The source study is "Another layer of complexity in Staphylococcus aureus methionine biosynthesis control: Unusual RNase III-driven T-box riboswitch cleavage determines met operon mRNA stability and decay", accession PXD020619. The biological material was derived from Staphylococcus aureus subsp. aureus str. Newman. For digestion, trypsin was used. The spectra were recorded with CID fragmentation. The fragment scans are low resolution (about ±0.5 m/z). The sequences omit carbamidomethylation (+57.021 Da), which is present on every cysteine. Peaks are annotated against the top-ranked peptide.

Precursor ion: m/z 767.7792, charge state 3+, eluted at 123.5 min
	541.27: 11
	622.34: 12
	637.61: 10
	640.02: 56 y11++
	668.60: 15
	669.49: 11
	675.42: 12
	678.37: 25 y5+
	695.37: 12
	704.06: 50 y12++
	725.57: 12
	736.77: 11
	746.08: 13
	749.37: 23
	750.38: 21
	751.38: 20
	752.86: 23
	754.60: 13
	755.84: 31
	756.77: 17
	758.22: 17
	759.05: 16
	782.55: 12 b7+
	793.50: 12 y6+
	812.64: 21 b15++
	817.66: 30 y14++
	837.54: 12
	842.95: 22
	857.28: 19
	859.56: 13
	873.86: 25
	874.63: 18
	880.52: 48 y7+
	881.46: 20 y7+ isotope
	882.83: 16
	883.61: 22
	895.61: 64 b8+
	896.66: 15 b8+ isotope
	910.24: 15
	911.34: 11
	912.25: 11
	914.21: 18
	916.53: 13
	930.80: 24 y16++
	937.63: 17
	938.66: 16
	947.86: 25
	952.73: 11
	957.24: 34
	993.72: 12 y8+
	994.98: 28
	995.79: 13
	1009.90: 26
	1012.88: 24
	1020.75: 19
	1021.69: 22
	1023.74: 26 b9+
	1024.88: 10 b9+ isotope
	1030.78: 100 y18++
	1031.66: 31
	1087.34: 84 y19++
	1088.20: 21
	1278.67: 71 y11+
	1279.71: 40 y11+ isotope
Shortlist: {"KLAELINIKPSTLSDYLNLR": 0.99}
Elemental formula: C104H177N27O31
Precursor mass error: +2.3 ppm
Intensity explained: 47%
Bonds covered: 11 of 19
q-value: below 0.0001
Protein match: Phage cI-like repressor (NWMN_1921, A0A0H3KDZ7)
Protein's organism: Staphylococcus aureus
Residues whose order the peaks leave open: A3-E4, P10-T12, Y16-R20